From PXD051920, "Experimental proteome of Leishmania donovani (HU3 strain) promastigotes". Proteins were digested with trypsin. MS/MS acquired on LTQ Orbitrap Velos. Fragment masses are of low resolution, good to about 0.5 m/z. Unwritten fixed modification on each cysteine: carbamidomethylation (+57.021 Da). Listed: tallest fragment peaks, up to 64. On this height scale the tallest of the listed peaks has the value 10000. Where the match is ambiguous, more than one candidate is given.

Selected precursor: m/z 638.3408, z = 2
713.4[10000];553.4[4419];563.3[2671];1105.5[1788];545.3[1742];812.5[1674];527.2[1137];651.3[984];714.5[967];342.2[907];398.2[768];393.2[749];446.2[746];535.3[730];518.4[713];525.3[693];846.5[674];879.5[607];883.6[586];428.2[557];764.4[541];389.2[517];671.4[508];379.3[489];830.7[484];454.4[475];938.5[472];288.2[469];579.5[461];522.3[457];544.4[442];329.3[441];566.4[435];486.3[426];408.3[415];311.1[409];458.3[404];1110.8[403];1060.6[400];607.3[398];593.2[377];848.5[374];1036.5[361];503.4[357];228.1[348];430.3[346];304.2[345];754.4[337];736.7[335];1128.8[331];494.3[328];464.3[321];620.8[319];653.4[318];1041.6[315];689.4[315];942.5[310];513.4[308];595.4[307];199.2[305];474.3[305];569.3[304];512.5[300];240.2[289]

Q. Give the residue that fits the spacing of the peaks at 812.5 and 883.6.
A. Subtraction gives 71.1, which matches the residue mass of alanine (A) (71.0).

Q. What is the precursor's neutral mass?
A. 1274.667 Da, which is the difference m/z − 1.00728 multiplied by 2.

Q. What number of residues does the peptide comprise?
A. Its length is 13 residues.

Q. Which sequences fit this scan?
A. FSSAAVPVADVGR
Match probability: 0.99

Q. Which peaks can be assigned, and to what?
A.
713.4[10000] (y7);553.4[4419] (unknown);563.3[2671] (b6);1105.5[1788] (unknown);545.3[1742] (b6-H2O);812.5[1674] (y8);527.2[1137] (unknown);651.3[984] (unknown);714.5[967] (y7 isotope);342.2[907] (unknown);398.2[768] (unknown);393.2[749] (b4);446.2[746] (unknown);535.3[730] (a6);518.4[713] (unknown);525.3[693] (unknown);846.5[674] (unknown);879.5[607] (unknown);883.6[586] (y9);428.2[557] (y4-H2O);764.4[541] (unknown);389.2[517] (unknown);671.4[508] (unknown);379.3[489] (unknown);830.7[484] (unknown);454.4[475] (unknown);938.5[472] (unknown);288.2[469] (unknown);579.5[461] (unknown);522.3[457] (unknown);544.4[442] (unknown);329.3[441] (unknown);566.4[435] (unknown);486.3[426] (unknown);408.3[415] (unknown);311.1[409] (unknown);458.3[404] (unknown);1110.8[403] (unknown);1060.6[400] (unknown);607.3[398] (unknown);593.2[377] (unknown);848.5[374] (unknown);1036.5[361] (unknown);503.4[357] (unknown);228.1[348] (unknown);430.3[346] (unknown);304.2[345] (b3-H2O);754.4[337] (unknown);736.7[335] (unknown);1128.8[331] (unknown);494.3[328] (unknown);464.3[321] (b5);620.8[319] (unknown);653.4[318] (unknown);1041.6[315] (y11);689.4[315] (unknown);942.5[310] (unknown);513.4[308] (unknown);595.4[307] (unknown);199.2[305] (unknown);474.3[305] (unknown);569.3[304] (unknown);512.5[300] (unknown);240.2[289] (unknown)

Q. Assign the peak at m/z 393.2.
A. The ion observed at m/z 393.2 is b4. It represents the first 4 residues (FSSA), charge 1+.

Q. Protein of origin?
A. Dolicholphosphate-mannose synthase, putative (LdCL_360008300, A0A3S7XAA6), residues 170 to 182; the same sequence is also encoded elsewhere (other genes: 2).

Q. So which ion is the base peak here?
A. The peak at m/z 713.4 comes from y7, that is, the last 7 residues (PVADVGR), charge 1+.

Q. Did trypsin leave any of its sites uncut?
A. Zero.